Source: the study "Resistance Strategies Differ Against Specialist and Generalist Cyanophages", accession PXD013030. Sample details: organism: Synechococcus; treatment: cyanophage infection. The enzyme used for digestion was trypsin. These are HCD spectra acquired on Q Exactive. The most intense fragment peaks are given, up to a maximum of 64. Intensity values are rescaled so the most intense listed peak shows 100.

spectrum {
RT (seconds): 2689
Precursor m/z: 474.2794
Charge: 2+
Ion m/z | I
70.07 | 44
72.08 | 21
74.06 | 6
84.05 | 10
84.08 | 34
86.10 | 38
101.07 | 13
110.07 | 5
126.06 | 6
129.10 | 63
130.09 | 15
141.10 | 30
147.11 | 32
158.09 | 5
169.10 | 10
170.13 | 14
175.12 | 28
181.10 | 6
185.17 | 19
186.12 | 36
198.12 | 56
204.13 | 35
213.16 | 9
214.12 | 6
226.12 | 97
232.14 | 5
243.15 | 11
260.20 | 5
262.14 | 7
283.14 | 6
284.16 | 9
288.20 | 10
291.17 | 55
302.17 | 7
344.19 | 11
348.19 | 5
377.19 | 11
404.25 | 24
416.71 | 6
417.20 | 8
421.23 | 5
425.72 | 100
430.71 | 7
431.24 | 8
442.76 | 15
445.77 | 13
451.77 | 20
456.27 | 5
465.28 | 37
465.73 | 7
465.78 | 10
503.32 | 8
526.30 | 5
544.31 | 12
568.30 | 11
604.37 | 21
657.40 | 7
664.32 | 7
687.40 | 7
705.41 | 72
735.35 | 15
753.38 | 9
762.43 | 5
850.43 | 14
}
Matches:
1. GK[Carbamidomethyl]TTVISGK - low, 60%
2. [Carbamidomethyl]-GKTTVISGK - very low, 10%
3. other - very low, 30%
Too few site-determining ions to place the modification firmly.
Measured neutral mass: 946.544 Da
Annotation (best match):
226.12: b2-NH3
705.41: y7
129.10: y1-H2O
291.17: y3
86.10: immonium L/I
186.12: y2-H2O
204.13: y2
84.08: immonium K-NH3
147.11: y1
404.25: y4
72.08: immonium V
604.37: y6
185.17: internal VI-CO
130.09: y1-NH3
445.77: y8²⁺
544.31: b5
243.15: b2
344.19: b3
213.16: internal VI
284.16: internal TTV-H2O
503.32: y5
687.40: y7-H2O
657.40: b6
302.17: internal TTV
74.06: immonium T
214.12: b4-H2O²⁺
526.30: b5-H2O